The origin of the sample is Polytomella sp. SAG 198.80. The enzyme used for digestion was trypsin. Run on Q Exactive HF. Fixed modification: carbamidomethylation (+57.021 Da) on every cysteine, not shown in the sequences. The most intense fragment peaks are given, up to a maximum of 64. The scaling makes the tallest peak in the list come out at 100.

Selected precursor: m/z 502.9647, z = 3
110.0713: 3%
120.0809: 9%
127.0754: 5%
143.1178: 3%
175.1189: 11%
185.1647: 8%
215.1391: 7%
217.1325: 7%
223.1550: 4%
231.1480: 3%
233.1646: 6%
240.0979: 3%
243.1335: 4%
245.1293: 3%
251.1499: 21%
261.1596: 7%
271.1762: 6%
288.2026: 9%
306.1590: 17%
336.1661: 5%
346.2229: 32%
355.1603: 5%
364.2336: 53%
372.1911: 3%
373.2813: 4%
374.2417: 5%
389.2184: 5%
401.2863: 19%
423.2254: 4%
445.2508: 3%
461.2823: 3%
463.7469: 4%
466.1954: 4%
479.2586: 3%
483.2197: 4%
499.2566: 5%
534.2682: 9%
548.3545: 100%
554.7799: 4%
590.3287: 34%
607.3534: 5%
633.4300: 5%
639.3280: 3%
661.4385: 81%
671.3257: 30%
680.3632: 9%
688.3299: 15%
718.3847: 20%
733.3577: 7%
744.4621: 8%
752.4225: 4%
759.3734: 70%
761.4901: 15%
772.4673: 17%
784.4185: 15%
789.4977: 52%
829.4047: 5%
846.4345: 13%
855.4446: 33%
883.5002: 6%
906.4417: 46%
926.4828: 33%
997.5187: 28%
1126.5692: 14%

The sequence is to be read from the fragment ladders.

The 3+ precursor at m/z 502.9647 corresponds to a neutral mass of 1505.872 Da.

y series (read from the C-terminus; start 19.018, water plus a proton):
y1 175.1189: +156.1011 = R
y2 288.2026: +113.0837 = L/I
y3 401.2863: +113.0837 = L/I
y4 548.3545: +147.0682 = F
y5 661.4385: +113.0840 = L/I
y6 789.4977: +128.0592 = Q
Taking the last y ion from MH+ leaves 717.38 = a gap, not read here

b ions, from the N-terminus, starting at a proton (1.007):
b2 251.1499: +250.1426 = perhaps H + L/I (order unknown)
b3 364.2336: +113.0837 = L/I
b4 461.2823: +97.0487 = P
b5 590.3287: +129.0464 = E
b6 718.3847: +128.0560 = Q

Together the steps give [250.1426 Da]LPEQQLFLLR, with each open stretch written as its mass. L stands for leucine or isoleucine, which have the same mass.

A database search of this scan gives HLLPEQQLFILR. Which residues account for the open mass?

250.1426: HL, 250.143 by calculation
The whole peptide comes to 1505.872 Da, against 1505.872 measured.

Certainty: firm
Fragment ions: 110.0713 is Imm-H; 120.0809 is Imm-F; 175.1189 is y1+; 223.1550 is a2+; 231.1480 is b4++; 233.1646 is int LF-CO; 251.1499 is b2+; 261.1596 is int LF; 271.1762 is y2-NH3+; 288.2026 is y2+; 346.2229 is b3-H2O+; 355.1603 is int PEQ; 364.2336 is b3+; 374.2417 is int LFI; 389.2184 is int QLF; 401.2863 is y3+; 461.2823 is b4+; 483.2197 is int PEQQ; 548.3545 is y4+; 590.3287 is b5+; 661.4385 is y5+; 718.3847 is b6+; 772.4673 is y6-NH3+; 789.4977 is y6+
Probably mixed in: VLGLEAAALHIDMR, 3+, precursor 503.61. Ions: 306.1590 is y2+; 534.2682 is y4+; 671.3257 is y5+; 855.4446 is y7+; 926.4828 is y8+; 997.5187 is y9+; 1126.5692 is y10+